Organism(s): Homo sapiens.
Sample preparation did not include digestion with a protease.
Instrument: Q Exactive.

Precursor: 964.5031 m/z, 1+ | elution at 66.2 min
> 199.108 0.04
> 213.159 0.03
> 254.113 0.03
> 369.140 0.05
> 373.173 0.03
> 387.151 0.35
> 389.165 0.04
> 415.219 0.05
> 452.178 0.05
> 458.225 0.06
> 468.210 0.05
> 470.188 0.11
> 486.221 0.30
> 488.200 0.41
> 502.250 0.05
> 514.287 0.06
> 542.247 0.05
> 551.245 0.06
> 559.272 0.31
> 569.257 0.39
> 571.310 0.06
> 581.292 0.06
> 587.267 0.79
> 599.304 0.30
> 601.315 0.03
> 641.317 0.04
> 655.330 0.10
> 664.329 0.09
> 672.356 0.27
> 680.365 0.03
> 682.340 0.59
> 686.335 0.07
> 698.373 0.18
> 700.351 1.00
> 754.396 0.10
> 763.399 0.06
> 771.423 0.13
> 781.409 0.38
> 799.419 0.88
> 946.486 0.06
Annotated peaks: b2 = 199.108, b4 = 373.173, b5 = 488.200, b6 = 587.267, b7 = 700.351, b8 = 799.419, b5-H2O = 470.188, b6-H2O = 569.257, b7-H2O = 682.340, b8-H2O = 781.409, a6 = 559.272, a7 = 672.356, a8 = 771.423, parent-H2O = 946.486, int VL = 213.159, int PSSD = 387.151, int SSDV = 389.165, int SDVL = 415.219, int PSSDV = 486.221, int PSSDVL = 599.304
Matches:
#1 TPSSDVLVF: 99%
PTMs: none; Calculated monoisotopic mass: 963.4913 Da; Precursor mass error: +4.7 ppm; Backbone bonds with an ion: 6 of 8; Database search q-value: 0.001; Neutral mass: 963.496 Da